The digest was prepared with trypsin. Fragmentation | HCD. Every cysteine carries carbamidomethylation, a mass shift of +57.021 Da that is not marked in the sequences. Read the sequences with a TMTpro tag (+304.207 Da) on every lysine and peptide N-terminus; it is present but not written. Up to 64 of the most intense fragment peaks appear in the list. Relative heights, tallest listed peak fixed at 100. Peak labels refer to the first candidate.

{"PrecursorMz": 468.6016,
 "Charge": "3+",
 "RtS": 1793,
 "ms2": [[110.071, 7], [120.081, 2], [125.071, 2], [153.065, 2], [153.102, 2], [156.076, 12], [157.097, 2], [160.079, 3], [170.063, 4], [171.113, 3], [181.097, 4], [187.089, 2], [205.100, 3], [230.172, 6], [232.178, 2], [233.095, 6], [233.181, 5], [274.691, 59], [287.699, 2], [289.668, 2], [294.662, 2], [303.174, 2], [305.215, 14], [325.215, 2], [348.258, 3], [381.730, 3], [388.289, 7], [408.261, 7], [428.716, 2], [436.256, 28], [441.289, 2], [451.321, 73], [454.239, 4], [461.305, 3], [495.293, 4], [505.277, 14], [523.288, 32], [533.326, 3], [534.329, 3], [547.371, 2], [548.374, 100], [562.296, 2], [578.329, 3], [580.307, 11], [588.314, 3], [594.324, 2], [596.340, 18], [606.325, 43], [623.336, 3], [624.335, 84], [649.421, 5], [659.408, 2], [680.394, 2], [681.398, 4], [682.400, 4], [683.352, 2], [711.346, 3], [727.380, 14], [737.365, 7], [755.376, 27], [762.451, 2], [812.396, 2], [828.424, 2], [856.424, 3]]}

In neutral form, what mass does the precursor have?
The neutral mass is 1402.783 Da, from (m/z − 1.00728) × 3.

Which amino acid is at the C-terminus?
K (lysine).

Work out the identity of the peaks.
451.321 y1
548.374 y2
274.691 y2++
649.421 y3
325.215 y3++
436.256 b1
523.288 b2
624.335 b3
755.376 b4
856.424 b5
762.451 y4-H2O
381.730 y4-H2O++
505.277 b2-H2O
606.325 b3-H2O
737.365 b4-H2O
408.261 a1
495.293 a2
596.340 a3
727.380 a4
828.424 a5
205.100 int(TM-CO)
233.095 int(TM)
305.215 intact tag

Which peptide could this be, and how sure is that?
MSTMTPK
Assignment confidence: 0.99

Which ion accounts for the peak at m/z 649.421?
The peak at m/z 649.421 comes from y3, that is, the last 3 residues (TPK), charge 1+.

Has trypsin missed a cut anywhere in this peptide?
Zero.

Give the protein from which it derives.
Transmembrane emp24 domain-containing protein 2 (TMED2, Q15363), residues 98 to 104.